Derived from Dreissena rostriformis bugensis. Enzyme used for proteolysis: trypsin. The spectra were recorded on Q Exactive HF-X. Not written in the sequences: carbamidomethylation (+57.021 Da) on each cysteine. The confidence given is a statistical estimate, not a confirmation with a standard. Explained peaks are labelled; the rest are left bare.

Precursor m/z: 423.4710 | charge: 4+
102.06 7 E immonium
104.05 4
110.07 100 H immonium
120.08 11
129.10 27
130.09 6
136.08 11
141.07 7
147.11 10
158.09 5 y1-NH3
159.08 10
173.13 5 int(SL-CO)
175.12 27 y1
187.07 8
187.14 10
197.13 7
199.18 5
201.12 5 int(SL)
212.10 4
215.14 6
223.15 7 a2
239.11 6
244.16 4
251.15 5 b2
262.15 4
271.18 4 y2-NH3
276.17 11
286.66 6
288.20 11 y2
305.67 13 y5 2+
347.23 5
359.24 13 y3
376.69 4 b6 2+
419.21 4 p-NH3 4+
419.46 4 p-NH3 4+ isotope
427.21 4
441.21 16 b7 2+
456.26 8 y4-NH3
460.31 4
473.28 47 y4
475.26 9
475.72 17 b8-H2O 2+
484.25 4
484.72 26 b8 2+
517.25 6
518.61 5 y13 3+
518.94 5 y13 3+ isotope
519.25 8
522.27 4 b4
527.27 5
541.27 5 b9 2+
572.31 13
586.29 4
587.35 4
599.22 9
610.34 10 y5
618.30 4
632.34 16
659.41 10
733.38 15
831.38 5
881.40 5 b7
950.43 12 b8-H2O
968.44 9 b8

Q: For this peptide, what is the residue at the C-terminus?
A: Arginine (R)

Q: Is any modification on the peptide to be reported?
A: Modifications to report: none.

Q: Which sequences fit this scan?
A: HIRDETESLHNALR [0.99]

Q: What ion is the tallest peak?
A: m/z 110.07 is due to H immonium, that is, the immonium ion of histidine.

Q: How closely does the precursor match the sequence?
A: Error in ppm: +0.1 (calculated m/z 423.4709).